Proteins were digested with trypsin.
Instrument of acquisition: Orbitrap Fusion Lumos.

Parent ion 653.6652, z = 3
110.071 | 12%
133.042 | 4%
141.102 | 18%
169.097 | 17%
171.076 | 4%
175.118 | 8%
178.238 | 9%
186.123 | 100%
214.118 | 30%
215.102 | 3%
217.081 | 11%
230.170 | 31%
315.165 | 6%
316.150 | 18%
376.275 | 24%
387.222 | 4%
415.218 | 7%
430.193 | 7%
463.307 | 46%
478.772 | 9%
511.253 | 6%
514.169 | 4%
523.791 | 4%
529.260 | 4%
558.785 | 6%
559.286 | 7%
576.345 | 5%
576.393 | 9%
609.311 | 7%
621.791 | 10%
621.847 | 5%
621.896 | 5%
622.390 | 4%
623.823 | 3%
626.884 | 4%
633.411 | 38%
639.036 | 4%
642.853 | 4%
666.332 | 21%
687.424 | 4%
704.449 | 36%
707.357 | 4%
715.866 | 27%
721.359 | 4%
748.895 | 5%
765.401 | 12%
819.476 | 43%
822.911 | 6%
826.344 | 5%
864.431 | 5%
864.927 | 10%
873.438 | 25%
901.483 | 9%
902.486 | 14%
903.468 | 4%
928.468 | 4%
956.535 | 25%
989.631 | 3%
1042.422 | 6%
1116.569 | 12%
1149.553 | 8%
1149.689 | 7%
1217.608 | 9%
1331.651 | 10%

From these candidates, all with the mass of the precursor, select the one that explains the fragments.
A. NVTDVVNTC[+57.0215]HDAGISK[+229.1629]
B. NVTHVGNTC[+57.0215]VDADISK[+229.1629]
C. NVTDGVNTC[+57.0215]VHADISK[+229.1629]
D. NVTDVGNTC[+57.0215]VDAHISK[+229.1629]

Choice A, NVTDVVNTC[+57.0215]HDAGISK[+229.1629]. Match counts for b and y ions: 22 for A, 7 for B, 9 for C and 11 for D.

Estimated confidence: firm
Fragment ions: {"H immonium": 110.071, "C(cam) immonium": 133.042, "a2": 186.123, "b2": 214.118, "internal DV": 215.102, "internal TD": 217.081, "whole tag": 230.170, "b3": 315.165, "internal VTD": 316.150, "y1": 376.275, "internal VTDV": 415.218, "b4": 430.193, "y2": 463.307, "y7²⁺": 478.772, "b5-H2O": 511.253, "internal TC[+57.0215]HD": 514.169, "b5": 529.260, "y8²⁺": 558.785, "y8²⁺+i": 559.286, "y3": 576.393, "y9²⁺": 609.311, "y4": 633.411, "y10²⁺": 666.332, "y5-NH3": 687.424, "y5": 704.449, "y11-NH3²⁺": 707.357, "y11²⁺": 715.866, "y12²⁺": 765.401, "y6": 819.476, "y13²⁺": 822.911, "y14-H2O²⁺": 864.431, "y14-NH3²⁺": 864.927, "y14²⁺": 873.438, "y7": 956.535, "y8": 1116.569, "y9": 1217.608, "y10": 1331.651}